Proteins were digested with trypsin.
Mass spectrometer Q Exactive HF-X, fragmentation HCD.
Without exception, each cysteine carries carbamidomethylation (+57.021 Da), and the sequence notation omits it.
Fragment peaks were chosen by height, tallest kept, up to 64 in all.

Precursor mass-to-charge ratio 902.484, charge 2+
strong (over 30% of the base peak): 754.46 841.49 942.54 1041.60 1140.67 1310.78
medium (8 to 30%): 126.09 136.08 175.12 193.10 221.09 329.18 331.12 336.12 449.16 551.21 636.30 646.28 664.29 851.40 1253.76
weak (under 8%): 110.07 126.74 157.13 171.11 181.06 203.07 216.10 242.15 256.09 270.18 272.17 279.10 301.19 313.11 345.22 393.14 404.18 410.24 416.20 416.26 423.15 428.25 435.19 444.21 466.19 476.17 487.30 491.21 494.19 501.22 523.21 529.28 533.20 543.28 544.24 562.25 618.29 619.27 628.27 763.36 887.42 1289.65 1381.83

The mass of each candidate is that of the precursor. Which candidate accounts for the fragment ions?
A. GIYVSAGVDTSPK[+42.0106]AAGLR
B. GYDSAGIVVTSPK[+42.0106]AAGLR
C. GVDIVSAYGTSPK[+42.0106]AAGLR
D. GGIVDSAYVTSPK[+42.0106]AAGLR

B (GYDSAGIVVTSPK[+42.0106]AAGLR).

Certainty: secure
Peaks accounted for: imm(K(ac)-NH3) at 126.09 | imm(Y) at 136.08 | internal-GI at 171.11 | y1 at 175.12 | a2 at 193.10 | internal-DS at 203.07 | internal-SAG at 216.10 | b2 at 221.09 | internal-K[+42.0106]A at 242.15 | internal-GIV at 270.18 | internal-YD at 279.10 | internal-SAGI at 329.18 | internal-DSAG at 331.12 | b3 at 336.12 | y3 at 345.22 | internal-PK[+42.0106]AA at 410.24 | y4 at 416.26 | b4 at 423.15 | a5 at 466.19 | b5-H2O at 476.17 | y5 at 487.30 | b5 at 494.19 | a6 at 523.21 | b6-H2O at 533.20 | b6 at 551.21 | a7 at 636.30 | b7-H2O at 646.28 | b7 at 664.29 | y7 at 754.46 | b8 at 763.36 | y8 at 841.49 | y9 at 942.54 | y10 at 1041.60 | y11 at 1140.67 | y12 at 1253.76 | y13 at 1310.78